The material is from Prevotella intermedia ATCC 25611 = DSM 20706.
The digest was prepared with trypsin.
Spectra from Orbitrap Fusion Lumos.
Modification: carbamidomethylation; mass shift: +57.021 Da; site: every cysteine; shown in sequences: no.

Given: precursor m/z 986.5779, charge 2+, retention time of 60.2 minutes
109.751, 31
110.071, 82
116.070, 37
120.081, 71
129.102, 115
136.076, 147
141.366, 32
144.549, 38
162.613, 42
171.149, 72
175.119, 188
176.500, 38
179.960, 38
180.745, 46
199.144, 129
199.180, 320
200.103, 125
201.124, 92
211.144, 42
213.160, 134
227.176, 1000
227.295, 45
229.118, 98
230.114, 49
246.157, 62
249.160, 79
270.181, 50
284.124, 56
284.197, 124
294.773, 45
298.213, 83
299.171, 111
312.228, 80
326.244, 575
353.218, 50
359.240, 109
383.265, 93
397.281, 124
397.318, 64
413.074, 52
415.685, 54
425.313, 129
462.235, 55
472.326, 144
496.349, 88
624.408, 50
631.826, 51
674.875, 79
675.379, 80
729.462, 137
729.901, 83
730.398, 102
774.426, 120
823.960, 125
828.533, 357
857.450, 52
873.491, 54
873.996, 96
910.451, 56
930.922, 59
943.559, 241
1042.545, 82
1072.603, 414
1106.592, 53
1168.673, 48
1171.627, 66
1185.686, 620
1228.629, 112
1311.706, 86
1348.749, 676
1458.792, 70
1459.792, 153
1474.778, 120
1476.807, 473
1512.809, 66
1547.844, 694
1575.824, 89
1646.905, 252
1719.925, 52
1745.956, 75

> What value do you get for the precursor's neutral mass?
1971.141 Da, where the mass equals 2 times (m/z − 1.00728).

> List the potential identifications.
LLVVAQYIEDVKELLAR, near certain

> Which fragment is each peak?
  136.08 Imm-Y
  171.15 internal VV-CO
  175.12 y(1)
  199.14 internal VV
  199.18 a(2)
  200.10 internal AQ
  213.16 internal LV
  227.18 b(2)
  246.16 y(2)
  270.18 internal VVA
  298.21 internal LLA
  299.17 internal VAQ
  312.23 internal LVV
  326.24 b(3)
  359.24 y(3)
  383.27 internal LVVA
  397.32 a(4)
  425.31 b(4)
  462.24 internal VAQY
  472.33 y(4)
  496.35 b(5)
  624.41 b(6)
  674.88 y(11)^2+
  675.38 y(11)^2+ isotope
  729.46 y(6)
  729.90 y(12)-H2O^2+
  730.40 y(12)-NH3^2+
  774.43 y(13)^2+
  823.96 y(14)^2+
  828.53 y(7)
  873.49 y(15)^2+
  874.00 y(15)^2+ isotope
  943.56 y(8)
  1072.60 y(9)
  1185.69 y(10)
  1348.75 y(11)
  1458.79 y(12)-H2O
  1459.79 y(12)-NH3
  1476.81 y(12)
  1547.84 y(13)
  1646.91 y(14)

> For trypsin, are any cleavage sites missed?
Count: 1. Location: after K12.

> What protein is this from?
Agamatine deiminase (CTM58_02585, A0A2M8TT27), residues 67 to 83 (not unique: other genes encoding it, 8).